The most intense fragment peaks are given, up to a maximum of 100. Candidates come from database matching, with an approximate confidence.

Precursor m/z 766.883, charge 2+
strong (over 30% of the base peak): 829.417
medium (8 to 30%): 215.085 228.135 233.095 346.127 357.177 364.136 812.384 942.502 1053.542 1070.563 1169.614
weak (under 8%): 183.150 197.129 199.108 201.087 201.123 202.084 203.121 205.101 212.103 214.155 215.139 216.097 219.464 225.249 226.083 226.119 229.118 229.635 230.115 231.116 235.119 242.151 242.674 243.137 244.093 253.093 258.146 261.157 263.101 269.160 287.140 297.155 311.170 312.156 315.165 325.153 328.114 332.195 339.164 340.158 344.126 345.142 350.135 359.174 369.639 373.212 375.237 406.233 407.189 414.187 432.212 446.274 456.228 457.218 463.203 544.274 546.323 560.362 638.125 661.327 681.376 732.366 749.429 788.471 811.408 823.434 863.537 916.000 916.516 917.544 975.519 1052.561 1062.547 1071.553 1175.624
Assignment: MTMVQLPAGATQER
How sure: secure
Other contenders: none
Modifications: none
Chemical formula: C63H109N19O21S2
Explained intensity: 66%
Cleavages seen: 8 of 13
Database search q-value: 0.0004
Observed mass: 1531.751 Da
Specificity: one end was not made by the enzyme
Stretches of unproven order: M1-T2, G9-T11, Q12-R14
Labelled peaks:
ion	m/z
y_3	432.212
y_6	661.327
y_7	732.366
y_8	829.417
y_9	942.502
y_10	1070.563
y_11	1169.614
b_2	233.095
b_3	364.136
b_4	463.203
y_2-NH3	287.140
y_8-H2O	811.408
y_8-NH3	812.384
y_10-H2O	1052.561
y_10-NH3	1053.542
b_2-H2O	215.085
b_3-H2O	346.127
a_2	205.101
internal MV-CO	203.121
internal TQ-H2O	212.103
internal QL-CO	214.155
internal PAG	226.119
internal VQ	228.135
internal TQ	230.115
internal MV	231.116
internal QL	242.151
internal PAGA	297.155
internal MVQ	359.174

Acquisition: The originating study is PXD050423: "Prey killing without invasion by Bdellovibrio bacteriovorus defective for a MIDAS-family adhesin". enzyme=trypsin. Measured on Q Exactive (HCD).